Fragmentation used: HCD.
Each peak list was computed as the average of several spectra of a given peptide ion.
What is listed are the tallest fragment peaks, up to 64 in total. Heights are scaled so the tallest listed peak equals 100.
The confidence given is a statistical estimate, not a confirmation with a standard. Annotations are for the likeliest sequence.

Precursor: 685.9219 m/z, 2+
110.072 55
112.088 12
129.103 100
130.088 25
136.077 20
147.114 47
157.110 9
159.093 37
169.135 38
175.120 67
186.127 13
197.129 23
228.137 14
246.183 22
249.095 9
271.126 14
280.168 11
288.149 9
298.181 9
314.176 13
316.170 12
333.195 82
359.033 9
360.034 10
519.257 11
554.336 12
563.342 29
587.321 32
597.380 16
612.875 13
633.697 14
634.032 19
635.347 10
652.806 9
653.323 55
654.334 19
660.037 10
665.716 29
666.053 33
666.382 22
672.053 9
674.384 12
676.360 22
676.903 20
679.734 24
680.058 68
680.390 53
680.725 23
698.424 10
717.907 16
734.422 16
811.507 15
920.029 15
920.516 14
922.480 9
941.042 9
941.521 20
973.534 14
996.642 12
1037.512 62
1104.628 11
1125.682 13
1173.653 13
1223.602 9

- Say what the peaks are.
  147.114: y1 +K; 246.183: y2 +V; 597.380: b5; 698.424: b6 +T; 811.507: b7 +I; 996.642: b9 +GK; 1125.682: b10 +E; 563.342: b10^2; 612.875: b11^2 +V; 129.103: y1-H2O; 130.088: y1-NH3; 554.336: b10-H2O^2; 112.088: Imm-R-NH3

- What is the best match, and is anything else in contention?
    RDLIVTIGKEVK, 99%

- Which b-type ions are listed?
  b5, b6, b7, b9, b10 and b11.

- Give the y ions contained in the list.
  y1 and y2.

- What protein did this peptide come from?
  Alpha-2-macroglobulin (yfhM, P76578), residues 133 to 144.